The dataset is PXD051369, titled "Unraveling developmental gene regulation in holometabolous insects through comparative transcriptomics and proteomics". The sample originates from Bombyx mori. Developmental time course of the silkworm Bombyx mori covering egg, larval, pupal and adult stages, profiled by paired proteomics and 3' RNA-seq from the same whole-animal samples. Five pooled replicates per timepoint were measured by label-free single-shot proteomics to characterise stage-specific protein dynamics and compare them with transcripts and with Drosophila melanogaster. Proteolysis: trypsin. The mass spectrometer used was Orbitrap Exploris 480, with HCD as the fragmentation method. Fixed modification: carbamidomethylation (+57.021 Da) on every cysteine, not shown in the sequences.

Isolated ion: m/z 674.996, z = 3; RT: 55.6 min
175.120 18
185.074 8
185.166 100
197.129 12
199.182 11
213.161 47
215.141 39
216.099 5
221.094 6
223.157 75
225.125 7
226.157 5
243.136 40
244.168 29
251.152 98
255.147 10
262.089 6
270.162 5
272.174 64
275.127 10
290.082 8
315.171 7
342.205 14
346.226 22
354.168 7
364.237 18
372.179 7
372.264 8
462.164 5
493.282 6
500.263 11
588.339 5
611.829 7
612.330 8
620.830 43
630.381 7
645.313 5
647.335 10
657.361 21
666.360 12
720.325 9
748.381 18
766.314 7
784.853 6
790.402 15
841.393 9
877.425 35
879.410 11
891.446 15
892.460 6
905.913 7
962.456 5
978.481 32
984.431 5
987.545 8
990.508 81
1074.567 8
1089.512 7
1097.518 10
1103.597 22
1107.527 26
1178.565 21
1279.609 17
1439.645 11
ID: VLELECTAESTDSSEKPK
Assignment confidence: 99%
PTMs: only the fixed ones; Cleavages seen: 14 of 17; From protein: Probable glutamine--tRNA ligase (A0A8R2R210); Organism: Bombyx mori; Observed mass: 2021.966 Da
Fragment annotation: a2 at 185.166 | b2 at 213.161 | int(LE-CO) at 215.141 | int(LE-H2O) at 225.125 | y2-H2O at 226.157 | int(LE) at 243.136 | y2 at 244.168 | int(CT) at 262.089 | int(EC) at 290.082 | b3 at 342.205 | int(ELE-H2O) at 354.168 | int(ELE) at 372.179 | y3 at 372.264 | y5 at 588.339 | y6-H2O at 657.361 | y13++ at 720.325 | y14++ at 784.853 | y7 at 790.402 | y15++ at 841.393 | y8 at 891.446 | y16++ at 905.913 | y17++ at 962.456 | y9 at 978.481 | y10-H2O at 1089.512 | y10 at 1107.527 | y11 at 1178.565 | y12 at 1279.609 | y13 at 1439.645